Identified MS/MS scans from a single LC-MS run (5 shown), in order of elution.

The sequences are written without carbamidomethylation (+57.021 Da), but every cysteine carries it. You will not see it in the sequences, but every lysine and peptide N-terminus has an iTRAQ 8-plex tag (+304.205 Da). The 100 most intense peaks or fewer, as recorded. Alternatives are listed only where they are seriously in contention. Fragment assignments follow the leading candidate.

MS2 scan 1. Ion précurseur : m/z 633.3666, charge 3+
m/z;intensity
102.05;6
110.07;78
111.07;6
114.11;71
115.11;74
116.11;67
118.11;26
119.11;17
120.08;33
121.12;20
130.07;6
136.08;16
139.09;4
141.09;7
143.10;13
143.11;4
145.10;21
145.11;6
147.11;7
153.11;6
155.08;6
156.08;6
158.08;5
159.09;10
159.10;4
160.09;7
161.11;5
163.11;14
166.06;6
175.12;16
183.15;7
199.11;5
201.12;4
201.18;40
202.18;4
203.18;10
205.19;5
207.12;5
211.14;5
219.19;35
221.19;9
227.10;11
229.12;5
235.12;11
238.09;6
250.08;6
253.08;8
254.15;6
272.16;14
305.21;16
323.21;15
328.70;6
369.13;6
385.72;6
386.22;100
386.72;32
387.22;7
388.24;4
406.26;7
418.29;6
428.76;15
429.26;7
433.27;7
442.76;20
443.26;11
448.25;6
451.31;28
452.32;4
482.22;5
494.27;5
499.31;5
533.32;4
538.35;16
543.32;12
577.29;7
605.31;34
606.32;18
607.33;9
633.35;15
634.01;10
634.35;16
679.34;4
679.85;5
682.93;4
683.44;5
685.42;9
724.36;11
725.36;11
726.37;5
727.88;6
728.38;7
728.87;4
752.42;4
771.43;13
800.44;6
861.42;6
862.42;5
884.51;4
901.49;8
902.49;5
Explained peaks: 110.07 Imm-H | 111.07 Imm-H iso1 | 114.11 tag reporter | 115.11 tag reporter | 116.11 tag reporter | 118.11 tag reporter | 119.11 tag reporter | 121.12 tag reporter | 272.16 b2(2+) | 305.21 whole tag | 328.70 b3(2+) | 386.22 b4(2+) | 386.72 b4(2+) iso1 | 387.22 b4(2+) iso2 | 406.26 b1 | 442.76 b5(2+) | 443.26 b5(2+) iso1 | 451.31 y1 | 538.35 y2 | 543.32 b2 | 685.42 y3 | 771.43 b4 | 800.44 y4 | 884.51 b5 | 901.49 y5 | 902.49 y5 iso1
Suggested sequence: THIDILTDFSK, probability 99%
PTMs: only the fixed ones | Formula: C72[13C]14H140N20[15N]2O25 | Precursor error: +0.5 ppm | Explained intensity: 50% | Cleavages seen: 10 of 10 | Species: Penaeus vannamei
Probable co-eluting peptide: QGDPHGKFDLPPGVLEHFETATR [z=5] - 175.12 y1 | 448.25 y4 | 577.29 y5 | 605.31 b3 | 724.36 y6 | 861.42 y7

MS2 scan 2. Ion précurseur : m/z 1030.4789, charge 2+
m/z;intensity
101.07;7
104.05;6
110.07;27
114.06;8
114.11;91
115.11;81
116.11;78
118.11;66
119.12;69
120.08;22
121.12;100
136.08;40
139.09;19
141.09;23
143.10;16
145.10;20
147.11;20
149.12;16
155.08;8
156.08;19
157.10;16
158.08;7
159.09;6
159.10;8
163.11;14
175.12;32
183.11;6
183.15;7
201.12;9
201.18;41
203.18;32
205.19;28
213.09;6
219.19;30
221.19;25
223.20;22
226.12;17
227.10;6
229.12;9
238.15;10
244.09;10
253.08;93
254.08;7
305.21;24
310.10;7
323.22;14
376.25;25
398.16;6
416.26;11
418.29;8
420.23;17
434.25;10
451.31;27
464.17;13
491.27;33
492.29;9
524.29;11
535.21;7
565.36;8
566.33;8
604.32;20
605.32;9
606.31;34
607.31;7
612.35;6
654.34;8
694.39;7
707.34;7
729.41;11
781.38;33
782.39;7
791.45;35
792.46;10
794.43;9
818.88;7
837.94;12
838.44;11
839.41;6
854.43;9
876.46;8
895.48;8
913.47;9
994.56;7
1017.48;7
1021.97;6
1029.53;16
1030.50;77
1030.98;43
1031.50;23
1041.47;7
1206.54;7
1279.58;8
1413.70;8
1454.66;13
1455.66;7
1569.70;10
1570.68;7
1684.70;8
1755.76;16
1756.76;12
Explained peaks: 101.07 Imm-Q | 114.11 tag reporter | 115.11 tag reporter | 116.11 tag reporter | 118.11 tag reporter | 119.12 tag reporter | 121.12 tag reporter | 136.08 Imm-Y | 175.12 y1 | 376.25 b1 | 491.27 b2 | 524.29 y4 | 606.31 b3 | 607.31 b3 iso1 | 707.34 b4 | 781.38 y6 | 782.39 y6 iso1 | 854.43 b5 | 1017.48 b6 | 1206.54 y9 | 1279.58 b8 | 1454.66 y11 | 1455.66 y11 iso1 | 1569.70 y12 | 1684.70 y13
Suggested sequence: ADDTFYFDQEFTTR, probability 99%
PTMs: only the fixed ones | Formula: C86[13C]7H130N21[15N]O31 | Precursor error: -2.2 ppm | Explained intensity: 40% | Cleavages seen: 9 of 13 | Species: Penaeus vannamei

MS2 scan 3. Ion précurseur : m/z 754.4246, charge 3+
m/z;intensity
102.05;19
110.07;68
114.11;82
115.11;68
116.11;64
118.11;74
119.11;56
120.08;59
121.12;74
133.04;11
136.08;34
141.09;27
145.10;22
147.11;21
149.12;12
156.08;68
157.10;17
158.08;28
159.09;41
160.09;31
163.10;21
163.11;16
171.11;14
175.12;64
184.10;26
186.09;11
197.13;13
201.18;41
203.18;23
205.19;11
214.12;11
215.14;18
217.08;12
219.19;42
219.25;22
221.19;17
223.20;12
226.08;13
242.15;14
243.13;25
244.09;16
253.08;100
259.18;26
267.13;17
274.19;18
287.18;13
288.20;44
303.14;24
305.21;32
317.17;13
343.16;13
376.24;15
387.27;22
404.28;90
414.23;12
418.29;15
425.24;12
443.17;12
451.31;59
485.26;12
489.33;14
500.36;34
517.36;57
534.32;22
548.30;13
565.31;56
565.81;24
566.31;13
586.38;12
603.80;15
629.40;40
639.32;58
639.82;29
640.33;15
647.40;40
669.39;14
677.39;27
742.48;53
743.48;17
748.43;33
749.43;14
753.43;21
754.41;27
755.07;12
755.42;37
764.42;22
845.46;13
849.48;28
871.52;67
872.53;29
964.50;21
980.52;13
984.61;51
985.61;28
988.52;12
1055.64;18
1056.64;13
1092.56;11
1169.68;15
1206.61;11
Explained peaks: 102.05 Imm-E | 114.11 tag reporter | 115.11 tag reporter | 116.11 tag reporter | 118.11 tag reporter | 119.11 tag reporter | 121.12 tag reporter | 133.04 Imm-C(cam) | 175.12 y1 | 274.19 y2 | 387.27 y3 | 404.28 b1 | 485.26 int. LELE | 500.36 y4 | 517.36 b2 | 629.40 y5 | 677.39 b3 | 742.48 y6 | 743.48 y6 iso1 | 748.43 b4 | 849.48 b5 | 871.52 y7 | 872.53 y7 iso1 | 964.50 b6 | 984.61 y8 | 985.61 y8 iso1 | 1055.64 y9 | 1056.64 y9 iso1 | 1092.56 b7 | 1169.68 y10 | 1206.61 b8
Suggested sequence: VLCATDQNALELEILVR, probability 99%
PTMs: only the fixed ones | Formula: C91[13C]7H169N26[15N]O31S | Precursor error: +5.1 ppm | Explained intensity: 41% | Cleavages seen: 16 of 16 | Species: Penaeus vannamei

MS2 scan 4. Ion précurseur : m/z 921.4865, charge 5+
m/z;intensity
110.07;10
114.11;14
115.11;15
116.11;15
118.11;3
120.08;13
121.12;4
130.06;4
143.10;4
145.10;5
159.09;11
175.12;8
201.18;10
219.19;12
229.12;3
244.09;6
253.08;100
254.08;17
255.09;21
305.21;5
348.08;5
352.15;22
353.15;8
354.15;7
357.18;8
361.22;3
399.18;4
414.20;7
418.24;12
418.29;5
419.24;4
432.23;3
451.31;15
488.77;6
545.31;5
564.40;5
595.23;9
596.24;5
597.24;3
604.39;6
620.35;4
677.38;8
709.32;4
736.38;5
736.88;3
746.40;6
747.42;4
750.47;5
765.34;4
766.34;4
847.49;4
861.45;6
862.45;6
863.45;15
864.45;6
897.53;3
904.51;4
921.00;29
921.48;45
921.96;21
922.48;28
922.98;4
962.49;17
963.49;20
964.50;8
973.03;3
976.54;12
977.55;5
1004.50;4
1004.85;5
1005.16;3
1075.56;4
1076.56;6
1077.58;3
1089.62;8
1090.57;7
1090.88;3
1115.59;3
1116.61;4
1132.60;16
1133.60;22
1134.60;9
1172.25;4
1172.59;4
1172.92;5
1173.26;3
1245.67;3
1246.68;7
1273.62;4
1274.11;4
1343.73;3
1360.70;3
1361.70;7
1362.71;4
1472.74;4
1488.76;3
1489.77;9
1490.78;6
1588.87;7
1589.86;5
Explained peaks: 110.07 Imm-H | 114.11 tag reporter | 115.11 tag reporter | 116.11 tag reporter | 118.11 tag reporter | 121.12 tag reporter | 159.09 Imm-W | 305.21 whole tag | 451.31 y1 | 564.40 y2 | 620.35 b3 | 677.38 b4 | 750.47 y4 | 863.45 b5 | 864.45 b5 iso1 | 897.53 y5 | 904.51 y10(2+) | 921.48 precursor(5+) | 973.03 y11(2+) | 976.54 b6 | 977.55 b6 iso1 | 1004.50 y20(3+) | 1089.62 b7 | 1172.25 y25(3+) | 1172.59 y25(3+) iso1 | 1172.92 y25(3+) iso2 | 1173.26 y25(3+) iso3 | 1273.62 b20(2+) | 1274.11 b20(2+) iso1
Suggested sequence: SVEGWILFVTGVHEEAQEDDIHDKFSEFGEIK, probability 99%
PTMs: only the fixed ones | Formula: C188[13C]21H316N49[15N]3O64 | Precursor error: +6.0 ppm | Explained intensity: 27% | Cleavages seen: 13 of 31 | Species: Penaeus vannamei

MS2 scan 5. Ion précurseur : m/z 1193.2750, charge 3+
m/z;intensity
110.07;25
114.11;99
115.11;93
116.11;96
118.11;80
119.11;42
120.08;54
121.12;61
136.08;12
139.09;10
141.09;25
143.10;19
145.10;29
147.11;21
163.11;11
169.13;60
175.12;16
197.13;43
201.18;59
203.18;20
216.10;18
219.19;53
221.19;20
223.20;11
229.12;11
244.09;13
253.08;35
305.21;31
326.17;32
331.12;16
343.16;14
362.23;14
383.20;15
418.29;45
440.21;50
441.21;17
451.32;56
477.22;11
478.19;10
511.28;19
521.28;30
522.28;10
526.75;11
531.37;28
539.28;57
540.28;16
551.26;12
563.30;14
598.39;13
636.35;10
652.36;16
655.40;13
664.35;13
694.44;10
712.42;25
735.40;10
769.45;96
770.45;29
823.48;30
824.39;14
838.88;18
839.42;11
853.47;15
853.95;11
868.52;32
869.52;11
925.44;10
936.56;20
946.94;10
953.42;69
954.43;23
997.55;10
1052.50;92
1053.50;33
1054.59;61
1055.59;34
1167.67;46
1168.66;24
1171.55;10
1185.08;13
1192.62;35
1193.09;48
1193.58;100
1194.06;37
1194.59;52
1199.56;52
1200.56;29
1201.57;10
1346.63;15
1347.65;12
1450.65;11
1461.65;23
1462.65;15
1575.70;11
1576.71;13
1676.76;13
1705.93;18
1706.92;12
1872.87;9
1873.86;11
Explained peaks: 114.11 tag reporter | 115.11 tag reporter | 116.11 tag reporter | 118.11 tag reporter | 119.11 tag reporter | 121.12 tag reporter | 326.17 int. PVE | 331.12 int. DNT | 343.16 int. VEN | 362.23 b1 | 440.21 int. PVEN | 441.21 int. PVEN iso1 | 451.32 y1 | 478.19 int. FDNT | 539.28 int. PVENV | 540.28 int. PVENV iso1 | 563.30 b3 | 598.39 y2 | 652.36 int. PVENVL | 655.40 y3 | 664.35 b4 | 712.42 y4 | 769.45 y5 | 770.45 y5 iso1 | 824.39 b5 | 853.47 y14(2+) | 868.52 y6 | 869.52 y6 iso1 | 925.44 a6 | 953.42 b6 | 954.43 b6 iso1 | 997.55 y7 | 1052.50 b7 | 1053.50 b7 iso1 | 1054.59 y8 | 1055.59 y8 iso1 | 1167.67 y9 | 1199.56 b8 | 1200.56 b8 iso1 | 1201.57 b8 iso2 | 1346.63 b9 | 1461.65 b10 | 1462.65 b10 iso1 | 1575.70 b11 | 1576.71 b11 iso1 | 1676.76 b12 | 1705.93 y14 | 1872.87 b14 | 1873.86 b14 iso1
Suggested sequence: GSNTCEVFFDNTPVPVENVLGEVGGGFK, probability 99%
PTMs: only the fixed ones | Formula: C145[13C]14H245N39[15N]2O50S | Precursor error: +0.3 ppm | Explained intensity: 57% | Cleavages seen: 21 of 27 | Species: Penaeus vannamei

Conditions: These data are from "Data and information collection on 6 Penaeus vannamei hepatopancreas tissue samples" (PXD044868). The origin of the sample is Penaeus vannamei. Sample conditions: material: hepatopancreas; treatment: white spot syndrome virus infection; time: 12 h post infection. Digestion enzyme: trypsin. The peptides were measured on Q Exactive HF.